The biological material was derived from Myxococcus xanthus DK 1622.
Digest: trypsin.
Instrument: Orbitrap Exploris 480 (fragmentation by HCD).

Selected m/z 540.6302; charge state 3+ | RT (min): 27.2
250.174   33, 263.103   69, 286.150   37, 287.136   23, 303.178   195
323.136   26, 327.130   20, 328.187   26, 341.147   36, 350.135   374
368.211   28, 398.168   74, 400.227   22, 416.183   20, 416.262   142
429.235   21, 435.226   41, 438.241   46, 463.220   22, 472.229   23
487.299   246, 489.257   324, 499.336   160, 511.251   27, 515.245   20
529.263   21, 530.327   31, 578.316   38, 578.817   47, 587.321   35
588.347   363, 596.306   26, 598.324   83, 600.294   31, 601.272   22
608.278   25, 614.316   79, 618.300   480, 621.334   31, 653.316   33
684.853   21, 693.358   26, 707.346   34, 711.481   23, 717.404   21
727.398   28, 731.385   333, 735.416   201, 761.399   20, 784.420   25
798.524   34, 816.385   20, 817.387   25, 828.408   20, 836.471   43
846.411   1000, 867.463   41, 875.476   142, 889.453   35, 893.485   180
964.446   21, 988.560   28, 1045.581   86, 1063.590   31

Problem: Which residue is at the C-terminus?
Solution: Residue: arginine (R).

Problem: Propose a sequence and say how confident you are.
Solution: VVETQGLGTFTALQR, probability 99%

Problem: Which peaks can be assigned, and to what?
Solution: 588.347 [y5], 487.299 [y4], 735.416 [y6], 303.178 [y2], 893.485 [y8], 875.476 [y8-H2O], 416.262 [y3], 1045.581 [y10-H2O], 614.316 [b6], 438.241 [y8-H2O(2+)], 836.471 [y7], 867.463 [b9-H2O], 286.150 [y2-NH3], 587.321 [y11-H2O(2+)], 1063.590 [y10], 368.211 [y6(2+)], 988.560 [y9-H2O], 727.398 [b7], 596.306 [b6-H2O], 328.187 [b3], 784.420 [b8], 287.136 [internal TQG], 717.404 [y6-H2O], 429.235 [b4]
Probable co-eluting peptide: SFDIEWGAR, 2+, precursor 540.76. Ions: 350.135 [b3], 463.220 [b4], 489.257 [y4], 618.300 [y5], 731.385 [y6], 846.411 [y7]